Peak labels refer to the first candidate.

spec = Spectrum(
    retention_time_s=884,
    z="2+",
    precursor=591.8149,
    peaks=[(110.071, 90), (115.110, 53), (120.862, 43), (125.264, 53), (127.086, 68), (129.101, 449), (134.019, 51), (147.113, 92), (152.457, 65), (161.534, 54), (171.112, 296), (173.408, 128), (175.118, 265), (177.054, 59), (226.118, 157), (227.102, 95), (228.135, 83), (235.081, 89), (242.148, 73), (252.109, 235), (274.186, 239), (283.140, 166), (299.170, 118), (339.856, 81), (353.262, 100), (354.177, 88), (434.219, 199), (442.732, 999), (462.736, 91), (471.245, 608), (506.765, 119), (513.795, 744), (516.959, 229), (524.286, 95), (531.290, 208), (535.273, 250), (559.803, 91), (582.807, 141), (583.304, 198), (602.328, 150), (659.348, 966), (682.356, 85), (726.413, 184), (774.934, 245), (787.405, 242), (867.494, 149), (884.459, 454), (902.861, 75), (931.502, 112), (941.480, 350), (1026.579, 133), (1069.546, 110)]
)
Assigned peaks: 175.118 y1 +R; 274.186 y2 +V; 531.290 y4 +QE; 602.328 y5 +A; 659.348 y6 +G; 787.405 y7 +Q; 884.459 y8 +P; 442.732 y8++; 941.480 y9 +G; 471.245 y9++; 506.765 y10++ +A; 1069.546 y11 +G; 535.273 y11++; 171.112 b2 +LG; 242.148 b3 +A; 299.170 b4 +G; 524.286 b6 +PQ; 434.219 y8-NH3++; 462.736 y9-NH3++; 582.807 p-H2O++; 583.304 p-NH3++; 226.118 int PQ; 283.140 int GPQ; 354.177 int AGPQ
Assignment: LGAGPQGAQEVR (very high, 99%)
PTMs: none
Monoisotopic mass: 1181.6153 Da
Precursor mass error: -0.0 ppm
Share of listed intensity explained: 63%
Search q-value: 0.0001
Taxon: Homo sapiens
Order not shown by the fragments: Q9-E10

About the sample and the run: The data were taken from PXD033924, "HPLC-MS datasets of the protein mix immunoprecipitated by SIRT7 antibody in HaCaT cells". Sampled organism(s): Homo sapiens. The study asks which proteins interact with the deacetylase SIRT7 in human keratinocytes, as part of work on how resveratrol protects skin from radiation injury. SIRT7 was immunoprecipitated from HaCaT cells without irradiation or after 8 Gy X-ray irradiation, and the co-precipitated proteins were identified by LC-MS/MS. Experimental condition: strain: HaCaT; material: keratinocyte cell lysate; medium: DMEM with 10% fetal bovine serum. Digestion of the proteins employed trypsin. Spectra were recorded on Orbitrap Fusion using HCD fragmentation.